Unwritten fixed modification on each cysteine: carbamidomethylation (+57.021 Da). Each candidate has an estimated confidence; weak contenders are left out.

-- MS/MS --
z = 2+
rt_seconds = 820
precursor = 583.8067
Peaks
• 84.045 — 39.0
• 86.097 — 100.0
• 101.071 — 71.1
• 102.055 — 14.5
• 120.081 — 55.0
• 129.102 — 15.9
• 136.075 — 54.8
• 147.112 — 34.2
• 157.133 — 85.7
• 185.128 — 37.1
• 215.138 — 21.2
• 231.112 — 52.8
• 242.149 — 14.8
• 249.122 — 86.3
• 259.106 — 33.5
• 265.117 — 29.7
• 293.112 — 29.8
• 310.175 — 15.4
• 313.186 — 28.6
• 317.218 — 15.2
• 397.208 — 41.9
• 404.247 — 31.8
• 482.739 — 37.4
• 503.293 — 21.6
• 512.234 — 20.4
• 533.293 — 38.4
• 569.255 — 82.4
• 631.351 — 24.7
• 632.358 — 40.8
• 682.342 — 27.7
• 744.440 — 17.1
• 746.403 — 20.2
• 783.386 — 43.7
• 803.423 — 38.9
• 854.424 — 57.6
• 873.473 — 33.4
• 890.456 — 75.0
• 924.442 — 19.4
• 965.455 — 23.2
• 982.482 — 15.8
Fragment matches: 147.112 -> y(1) +K, 310.175 -> y(2) +Y, 397.208 -> y(3) +S, 512.234 -> y(4) +N[Deamidated], 569.255 -> y(5) +G, 682.342 -> y(6) +I, 783.386 -> y(7) +T, 854.424 -> y(8) +A, 982.482 -> y(9) +Q, 185.128 -> b(2) +AL, 313.186 -> b(3) +Q, 129.102 -> y(1)-H2O, 965.455 -> y(9)-NH3, 482.739 -> y(9)-H2O²⁺, 157.133 -> a(2), 215.138 -> int TI, 242.149 -> int LQ, 84.045 -> imm Q-NH3, 86.097 -> imm L/I, 101.071 -> imm Q, 136.075 -> imm Y
Ranked matches:
* ALQATIGN[Deamidated]SYK (99%)
PTMs: deamidation on N8; Chemical formula: C51H83N13O18; Precursor mass error: +0.8 ppm; Explained intensity: 56%; Backbone bonds with an ion: 9 of 10; Species: Canis lupus; Observed mass: 1165.599 Da

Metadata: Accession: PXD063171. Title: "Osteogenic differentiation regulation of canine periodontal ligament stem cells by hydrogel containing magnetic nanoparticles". Biological source: Canis lupus lupus. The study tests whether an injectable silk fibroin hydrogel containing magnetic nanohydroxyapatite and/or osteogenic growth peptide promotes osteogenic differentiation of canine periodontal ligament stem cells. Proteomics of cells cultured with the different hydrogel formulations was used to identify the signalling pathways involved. The sample: material: periodontal ligament stem cells. Protein digestion was performed with trypsin. Instrument of acquisition: Q Exactive.